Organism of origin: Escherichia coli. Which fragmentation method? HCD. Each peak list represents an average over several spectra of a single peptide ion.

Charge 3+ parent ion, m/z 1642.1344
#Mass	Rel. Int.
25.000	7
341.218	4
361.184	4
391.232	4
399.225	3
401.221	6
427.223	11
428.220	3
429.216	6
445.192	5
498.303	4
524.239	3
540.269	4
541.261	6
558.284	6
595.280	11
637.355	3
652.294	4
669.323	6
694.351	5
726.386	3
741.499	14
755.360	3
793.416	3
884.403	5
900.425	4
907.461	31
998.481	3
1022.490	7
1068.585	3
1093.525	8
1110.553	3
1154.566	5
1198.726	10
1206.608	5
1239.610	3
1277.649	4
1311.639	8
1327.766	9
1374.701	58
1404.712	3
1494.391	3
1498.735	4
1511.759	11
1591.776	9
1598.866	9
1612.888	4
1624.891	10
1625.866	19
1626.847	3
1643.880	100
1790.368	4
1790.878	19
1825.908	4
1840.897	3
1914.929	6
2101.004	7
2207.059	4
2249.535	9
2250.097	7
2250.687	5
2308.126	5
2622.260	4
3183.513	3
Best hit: MSPLPTVENQFTPTTVWSTSVGSGIGNFYSNLHPALADNVVYAADR
Confidence: 0.90
Modified residues: none | Theoretical neutral mass: 4923.3814 Da | Explained intensity: 40% | Order not shown by the fragments: M1-L4, P5-V7, E8-F11, P13-G26, N27-Y29, S30-L32, Y42-A43, A44-R46
Fragment annotation: 361.184 y3, 399.225 internal-PTTV, 401.221 a4, 427.223 internal-PTVE, 428.220 internal-DNVV, 429.216 b4, 541.261 internal-PTVEN, 595.280 y5, 637.355 internal-PLPTVE, 669.323 internal-PTVENQ, 694.351 y6, 726.386 b7, 793.416 y7, 907.461 y8, 1022.490 y9, 1093.525 y10, 1206.608 y11, 1277.649 y12, 1374.701 y13, 1511.759 y14, 1790.368 y34²⁺, 1825.908 y17, 1840.897 y35²⁺, 2101.004 b19-NH3, 2250.097 y20